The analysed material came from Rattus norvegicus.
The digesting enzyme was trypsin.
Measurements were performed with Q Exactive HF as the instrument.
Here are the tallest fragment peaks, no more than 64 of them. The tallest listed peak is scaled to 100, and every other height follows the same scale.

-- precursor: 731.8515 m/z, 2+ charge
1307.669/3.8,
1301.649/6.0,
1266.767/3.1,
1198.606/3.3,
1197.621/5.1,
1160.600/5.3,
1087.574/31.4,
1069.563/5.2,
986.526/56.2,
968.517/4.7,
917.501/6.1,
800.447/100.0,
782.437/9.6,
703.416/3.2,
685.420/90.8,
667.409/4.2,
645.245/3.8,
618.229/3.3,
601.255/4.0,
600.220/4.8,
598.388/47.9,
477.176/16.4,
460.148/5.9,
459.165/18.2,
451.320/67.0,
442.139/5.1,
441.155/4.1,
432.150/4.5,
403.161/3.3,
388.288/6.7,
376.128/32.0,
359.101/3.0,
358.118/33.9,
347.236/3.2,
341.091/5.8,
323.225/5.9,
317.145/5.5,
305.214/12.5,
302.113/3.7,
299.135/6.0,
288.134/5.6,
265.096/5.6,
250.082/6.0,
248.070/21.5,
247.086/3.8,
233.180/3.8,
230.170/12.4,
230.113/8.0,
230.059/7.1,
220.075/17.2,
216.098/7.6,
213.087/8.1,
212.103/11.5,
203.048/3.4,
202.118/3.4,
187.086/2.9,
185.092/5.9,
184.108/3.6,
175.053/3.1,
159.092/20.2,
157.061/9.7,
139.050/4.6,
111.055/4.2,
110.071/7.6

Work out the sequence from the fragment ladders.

The 2+ precursor at m/z 731.8515 corresponds to a neutral mass of 1461.688 Da.

y ions, from the C-terminus, starting at water plus a proton (19.018):
y1 451.320: +432.302 = K(+304.21)
y2 598.388: +147.068 = F
y3 685.420: +87.032 = S
y4 800.447: +115.027 = D
y5 986.526: +186.079 = W
y6 1087.574: +101.048 = T
Remainder from the last y ion to MH+: 375.12 = a stretch that the mass alone does not identify

We read the b series from the N-terminus, starting from a proton (1.007):
b2 248.070: +247.063 = a gap that could be C(+57.02) + S
b3 376.128: +128.058 = Q
b4 477.176: +101.048 = T

Result: <247.063>QTWDSFK[TMTpro], incomplete where a mass is shown.

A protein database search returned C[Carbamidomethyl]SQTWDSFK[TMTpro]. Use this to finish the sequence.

C[Carbamidomethyl]S accounts for the 247.063 gap (calc. 247.063).
Its calculated mass is 1461.688 Da, and the precursor gives 1461.688.

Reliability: confident, 99%
Fragment matches:
| m/z | ion |
|---|---|
| 159.092 | immonium W |
| 202.118 | int(QT-28) |
| 212.103 | int(QT-18) |
| 216.098 | int(SQ) |
| 220.075 | a2 |
| 230.059 | b2-18 |
| 230.113 | int(QT) |
| 248.070 | b2 |
| 288.134 | int(TW) |
| 299.135 | int(SQT-18) |
| 302.113 | int(WD) |
| 305.214 | tag ion |
| 317.145 | int(SQT) |
| 358.118 | b3-18 |
| 359.101 | b3-17 |
| 376.128 | b3 |
| 403.161 | int(TWD) |
| 451.320 | y1 |
| 459.165 | b4-18 |
| 460.148 | b4-17 |
| 477.176 | b4 |
| 598.388 | y2 |
| 645.245 | b5-18 |
| 667.409 | y3-18 |
| 685.420 | y3 |
| 782.437 | y4-18 |
| 800.447 | y4 |
| 968.517 | y5-18 |
| 986.526 | y5 |
| 1069.563 | y6-18 |
| 1087.574 | y6 |
| 1197.621 | y7-18 |
| 1198.606 | y7-17 |